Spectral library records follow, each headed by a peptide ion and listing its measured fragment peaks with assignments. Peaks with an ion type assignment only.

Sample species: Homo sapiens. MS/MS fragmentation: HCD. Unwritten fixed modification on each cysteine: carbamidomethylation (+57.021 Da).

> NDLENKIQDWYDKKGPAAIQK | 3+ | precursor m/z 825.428
```
101.072 <12.2> <imm. Q>
102.056 <13.5> <imm. E>
129.102 <100.0> <y1-H2O>
130.087 <22.1> <y1-NH3>
136.076 <37.5> <imm. Y>
147.113 <40.8> <y1>
159.092 <18.4> <imm. W>
202.084 <12.9> <a2>
226.120 <14.4> <internal-GPA>
230.077 <51.0> <b2>
240.135 <5.7> <internal-PAA>
257.162 <13.7> <y2-H2O>
258.145 <24.0> <y2-NH3>
275.172 <20.0> <y2>
343.161 <23.3> <b3>
388.251 <19.0> <y3>
470.801 <26.3> <y9^2+>
472.210 <6.8> <b4>
684.408 <30.5> <y7>
693.880 <5.8> <y12-H2O^2+>
702.888 <29.4> <y12^2+>
749.072 <26.4> <y19^3+>
812.501 <11.7> <y8>
819.416 <24.8> <p-H2O^3+>
819.754 <49.7> <p-NH3^3+>
880.980 <12.6> <y15^2+>
895.941 <11.9> <b14^2+>
1002.043 <13.7> <y17^2+>
1002.540 <31.2> <y17^2+ isotope>
1044.020 <5.3> <b18^2+>
1066.560 <16.4> <y18^2+>
1067.067 <25.6> <y18^2+ isotope>
1070.511 <18.3> <b9>
1100.556 <18.6> <b19^2+>
```
Confidence: secure, 99%

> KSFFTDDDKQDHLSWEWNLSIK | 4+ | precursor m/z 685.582
```
110.071 <15.6> <imm. H>
120.081 <83.4> <imm. F>
129.102 <100.0> <y1-H2O>
130.087 <15.7> <y1-NH3>
147.113 <38.4> <y1>
159.092 <79.6> <imm. W>
199.107 <6.3> <b2-NH3>
201.123 <9.6> <internal-LS>
207.113 <98.4> <internal-SF-CO>
221.128 <11.0> <internal-FT-CO>
228.134 <9.4> <internal-NL>
235.108 <35.4> <internal-SF>
242.186 <7.0> <y2-H2O>
246.123 <6.8> <internal-SW-CO>
249.123 <12.1> <internal-FT>
260.197 <13.2> <y2>
267.149 <14.6> <internal-FF-CO>
274.119 <13.2> <internal-SW>
295.145 <7.4> <internal-FF>
316.129 <8.0> <internal-WE>
347.229 <21.9> <y3>
364.165 <6.4> <internal-SFF-H2O>
382.176 <6.5> <internal-SFF>
412.162 <7.4> <internal-EWN-H2O>
430.171 <6.8> <internal-EWN>
460.313 <19.4> <y4>
574.357 <21.4> <y5>
664.297 <11.6> <b11^2+>
724.316 <7.3> <b12-NH3^2+>
732.822 <21.9> <b12^2+>
760.433 <27.3> <y6>
789.371 <6.2> <b13^2+>
789.866 <7.2> <b13^2+ isotope>
793.041 <7.8> <y19^3+>
823.877 <9.1> <b14-H2O^2+>
841.376 <10.1> <b7>
871.465 <6.7> <y7-H2O>
889.478 <27.0> <y7>
892.464 <8.6> <y14^2+>
949.974 <6.1> <y15^2+>
956.402 <12.5> <b8>
981.439 <7.1> <b16-H2O^2+>
990.450 <9.6> <b16^2+>
1055.999 <7.1> <y17-H2O^2+>
1074.469 <6.8> <b17-H2O^2+>
1075.560 <12.0> <y8>
1115.529 <18.7> <y18^2+>
1162.588 <30.0> <y9>
1189.061 <7.4> <y19^2+>
```
Confidence: secure, 99%